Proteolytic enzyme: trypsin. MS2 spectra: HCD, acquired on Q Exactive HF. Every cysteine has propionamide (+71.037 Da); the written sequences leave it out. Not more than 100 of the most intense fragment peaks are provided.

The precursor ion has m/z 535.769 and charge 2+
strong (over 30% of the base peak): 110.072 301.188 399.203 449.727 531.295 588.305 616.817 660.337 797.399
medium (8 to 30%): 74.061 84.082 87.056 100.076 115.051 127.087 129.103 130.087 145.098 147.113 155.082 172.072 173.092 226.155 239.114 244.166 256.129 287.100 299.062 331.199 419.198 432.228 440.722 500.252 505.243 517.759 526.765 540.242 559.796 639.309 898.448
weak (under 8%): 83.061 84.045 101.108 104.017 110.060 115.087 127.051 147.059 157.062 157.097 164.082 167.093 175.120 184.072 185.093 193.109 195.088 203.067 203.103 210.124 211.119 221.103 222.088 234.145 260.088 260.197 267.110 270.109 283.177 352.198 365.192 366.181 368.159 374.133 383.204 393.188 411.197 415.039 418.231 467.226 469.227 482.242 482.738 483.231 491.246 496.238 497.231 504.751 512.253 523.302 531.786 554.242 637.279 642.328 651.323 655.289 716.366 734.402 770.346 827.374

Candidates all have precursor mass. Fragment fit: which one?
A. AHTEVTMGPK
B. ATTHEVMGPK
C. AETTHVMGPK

B, which is ATTHEVMGPK. Per candidate, the matched b and y ions number 8 for A, 17 for B and 10 for C.

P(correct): 0.99
Assignments: 74.06 imm. T, 84.05 imm. E-H2O, 84.08 imm. K-NH3, 101.11 imm. K, 110.07 imm. H, 129.10 y1-H2O, 130.09 y1-NH3, 145.10 a2, 147.11 y1, 155.08 b2-H2O, 173.09 b2, 185.09 int. TT-H2O, 203.10 int. TT, 211.12 int. TH-CO, 221.10 int. TH-H2O, 226.16 y2-H2O, 239.11 int. TH, 244.17 y2, 256.13 b3-H2O, 267.11 int. HE, 283.18 y3-H2O, 301.19 y3, 366.18 int. HEV, 368.16 int. THE, 383.20 a4, 393.19 b4-H2O, 399.20 y7^2, 411.20 b4, 432.23 y4, 440.72 y8-H2O^2, 449.73 y8^2, 467.23 int. THEV, 491.25 y9-H2O^2, 500.25 y9^2, 526.77 parent-H2O^2, 531.30 y5, 540.24 b5, 639.31 b6, 642.33 y6-H2O, 660.34 y6, 770.35 b7, 797.40 y7, 827.37 b8, 898.45 y8